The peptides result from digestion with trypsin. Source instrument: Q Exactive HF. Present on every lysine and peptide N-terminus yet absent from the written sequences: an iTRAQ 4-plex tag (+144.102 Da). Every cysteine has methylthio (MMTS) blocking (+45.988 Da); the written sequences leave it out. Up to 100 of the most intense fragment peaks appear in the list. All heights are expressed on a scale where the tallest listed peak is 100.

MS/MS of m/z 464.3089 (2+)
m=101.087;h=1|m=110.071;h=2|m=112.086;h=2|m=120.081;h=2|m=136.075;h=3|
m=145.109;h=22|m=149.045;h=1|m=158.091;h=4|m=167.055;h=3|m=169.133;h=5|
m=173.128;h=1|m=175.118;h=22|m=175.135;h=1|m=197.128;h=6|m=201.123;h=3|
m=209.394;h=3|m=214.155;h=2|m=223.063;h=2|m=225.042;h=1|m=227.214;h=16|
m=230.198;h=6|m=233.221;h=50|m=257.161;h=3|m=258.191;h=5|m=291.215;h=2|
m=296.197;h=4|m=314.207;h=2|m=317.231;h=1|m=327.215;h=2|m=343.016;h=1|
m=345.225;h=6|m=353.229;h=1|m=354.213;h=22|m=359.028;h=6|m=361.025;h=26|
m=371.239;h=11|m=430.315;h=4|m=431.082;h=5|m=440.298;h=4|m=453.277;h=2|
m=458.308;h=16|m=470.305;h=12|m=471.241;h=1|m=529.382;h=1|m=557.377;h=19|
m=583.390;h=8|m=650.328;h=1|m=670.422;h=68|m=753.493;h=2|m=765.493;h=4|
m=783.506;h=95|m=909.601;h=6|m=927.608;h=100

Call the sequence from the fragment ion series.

Precursor m/z 464.3089 at 2+ works out to 926.603 Da neutral mass.

Reading from the C-terminal end, the y series starts at water plus a proton (19.018):
y1 175.118: +156.100 = R
y3 371.239: +196.121 = a mass that would fit P + V
y4 470.305: +99.066 = V
y5 583.390: +113.085 = L/I
y6 670.422: +87.032 = S
Step from the last y ion to MH+: 257.19 = L/I with the terminal +144.10

b series, reading in from the N-terminus, initial value a proton (1.007):
b1 258.191: +257.184 = L/I with the terminal +144.10
b2 345.225: +87.034 = S
b3 458.308: +113.083 = L/I
b4 557.377: +99.069 = V
b6 753.493: +196.116 = a mass that would fit P + V
Difference between MH+ less water and the last b ion: 156.11 = R

Sequence with mass gaps: LSLV[gap 196.116]R. Any L could be I.

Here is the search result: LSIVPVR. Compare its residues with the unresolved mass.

196.116 Da is PV, whose residues add up to 196.121.
Its calculated mass is 926.603 Da, and the precursor gives 926.603.

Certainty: very strong
Interpreted peaks:
immonium R-NH3	112.086
intact tag	145.109
y1-NH3	158.091
y1	175.118
a1	230.198
y2-NH3	257.161
b1	258.191
internal-VPV	296.197
a2	317.231
b2-H2O	327.215
b2	345.225
y3-H2O	353.229
y3-NH3	354.213
y3	371.239
a3	430.315
b3-H2O	440.298
y4-NH3	453.277
b3	458.308
y4	470.305
a4	529.382
b4	557.377
y5	583.390
y6	670.422
b6	753.493
precursor	927.608